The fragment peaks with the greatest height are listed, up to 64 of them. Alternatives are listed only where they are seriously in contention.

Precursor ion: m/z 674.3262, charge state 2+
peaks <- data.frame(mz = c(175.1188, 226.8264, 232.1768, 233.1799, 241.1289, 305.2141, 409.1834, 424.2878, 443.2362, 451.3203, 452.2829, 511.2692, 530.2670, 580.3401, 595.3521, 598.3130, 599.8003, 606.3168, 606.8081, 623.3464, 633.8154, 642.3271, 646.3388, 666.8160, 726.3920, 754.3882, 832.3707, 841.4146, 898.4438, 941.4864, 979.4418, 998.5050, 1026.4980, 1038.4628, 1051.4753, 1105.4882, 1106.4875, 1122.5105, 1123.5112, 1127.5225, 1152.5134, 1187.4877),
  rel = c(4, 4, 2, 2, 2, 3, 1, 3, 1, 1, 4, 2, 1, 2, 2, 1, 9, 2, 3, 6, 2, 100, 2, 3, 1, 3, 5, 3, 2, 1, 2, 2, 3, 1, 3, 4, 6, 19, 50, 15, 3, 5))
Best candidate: [TMTpro]-FGNMSGQM[Oxidation]R - probable
Mods: a TMTpro tag on the N-terminus and oxidation on M8
Chemical formula: C49[13C]7H91N15[15N]2O17S2
Calculated monoisotopic mass: 1346.6396 Da
Error: -1.3 ppm
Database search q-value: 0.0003
Measured neutral mass: 1346.638 Da
Order not shown by the fragments: G2-N3
Fragment matches: y1+ at 175.1188 | b1+ at 452.2829 | b3+ at 623.3464 | b4+ at 754.3882 | b5+ at 841.4146 | b6+ at 898.4438 | b7+ at 1026.4980 | y4-CH4SO+ at 443.2362 | y5-CH4SO+ at 530.2670 | y8-CH4SO+ at 832.3707 | b3-NH3+ at 606.3168 | a1+ at 424.2878 | a3+ at 595.3521 | a4+ at 726.3920 | a7+ at 998.5050 | precursor-CH4SO++ at 642.3271 | whole tag at 305.2141

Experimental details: Cleavage enzyme: trypsin. Source instrument: Orbitrap Fusion Lumos.